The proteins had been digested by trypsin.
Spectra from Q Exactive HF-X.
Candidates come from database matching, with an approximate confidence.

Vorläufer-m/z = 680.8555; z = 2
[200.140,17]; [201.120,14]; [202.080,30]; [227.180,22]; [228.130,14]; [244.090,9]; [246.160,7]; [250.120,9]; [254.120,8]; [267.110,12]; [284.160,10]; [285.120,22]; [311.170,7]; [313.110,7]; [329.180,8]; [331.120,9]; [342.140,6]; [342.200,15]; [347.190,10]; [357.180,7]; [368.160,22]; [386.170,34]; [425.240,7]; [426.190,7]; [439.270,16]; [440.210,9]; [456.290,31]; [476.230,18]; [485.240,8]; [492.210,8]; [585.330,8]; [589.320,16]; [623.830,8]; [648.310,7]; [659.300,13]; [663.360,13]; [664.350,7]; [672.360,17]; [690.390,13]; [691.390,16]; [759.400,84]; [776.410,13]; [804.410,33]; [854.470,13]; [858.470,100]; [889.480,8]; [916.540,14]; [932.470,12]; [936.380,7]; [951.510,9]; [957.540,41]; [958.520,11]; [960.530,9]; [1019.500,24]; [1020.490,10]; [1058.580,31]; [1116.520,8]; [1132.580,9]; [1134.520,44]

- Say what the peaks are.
  y3 (347.190) | y4 (476.230) | y5 (589.320) | y7 (804.410) | y8 (932.470) | y9 (1019.500) | y10 (1134.520) | b3 (342.200) | y2-H2O (200.140) | y2-NH3 (201.120) | y3-H2O (329.180) | y10-H2O (1116.520)

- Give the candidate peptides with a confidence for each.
  LLDSQSQLEEAK
Confidence: 0.90

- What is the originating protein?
  Ribosome-binding protein 1 (Rrbp1, F1M853), residues 1277 to 1288.

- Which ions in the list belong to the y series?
  y3, y4, y5, y7, y8, y9 and y10.

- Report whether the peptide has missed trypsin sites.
  No missed cleavages.